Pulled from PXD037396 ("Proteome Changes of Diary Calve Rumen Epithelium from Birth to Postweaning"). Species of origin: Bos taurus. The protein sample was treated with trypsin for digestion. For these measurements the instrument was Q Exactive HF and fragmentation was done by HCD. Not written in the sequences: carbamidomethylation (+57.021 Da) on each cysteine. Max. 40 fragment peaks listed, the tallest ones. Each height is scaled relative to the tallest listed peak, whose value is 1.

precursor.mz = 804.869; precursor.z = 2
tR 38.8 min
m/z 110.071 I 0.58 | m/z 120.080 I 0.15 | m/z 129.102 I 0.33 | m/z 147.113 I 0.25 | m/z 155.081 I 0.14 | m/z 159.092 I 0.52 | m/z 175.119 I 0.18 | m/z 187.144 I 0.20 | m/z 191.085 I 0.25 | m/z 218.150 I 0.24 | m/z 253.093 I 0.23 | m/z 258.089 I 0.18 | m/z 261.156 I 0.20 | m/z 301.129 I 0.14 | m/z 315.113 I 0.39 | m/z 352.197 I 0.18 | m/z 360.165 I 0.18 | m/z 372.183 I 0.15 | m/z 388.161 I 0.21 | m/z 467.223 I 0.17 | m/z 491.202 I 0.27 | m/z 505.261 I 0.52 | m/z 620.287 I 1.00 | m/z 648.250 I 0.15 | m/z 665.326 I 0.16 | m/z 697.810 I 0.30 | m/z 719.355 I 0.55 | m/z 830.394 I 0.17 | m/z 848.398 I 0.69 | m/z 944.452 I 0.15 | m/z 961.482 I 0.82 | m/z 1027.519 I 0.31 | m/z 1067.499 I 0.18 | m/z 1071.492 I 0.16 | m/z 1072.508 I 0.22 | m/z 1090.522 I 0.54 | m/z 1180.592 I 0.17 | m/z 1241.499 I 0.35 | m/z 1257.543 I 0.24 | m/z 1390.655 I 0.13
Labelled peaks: 110.07 (immonium H); 129.10 (y1-H2O); 697.81 (y11++); 147.11 (y1); 1257.54 (y10); 187.14 (a2); 261.16 (y2); 352.20 (b3); 467.22 (b4); 665.33 (y5); 1071.49 (y8); 120.08 (immonium F); 372.18 (y3-NH3)
Likeliest peptide: TLHDAFCVFEQNK (prob. 90%)
Modifications: only the fixed ones
Calculated mass: 1607.7402 Da
Backbone bonds with an ion: 7 of 12
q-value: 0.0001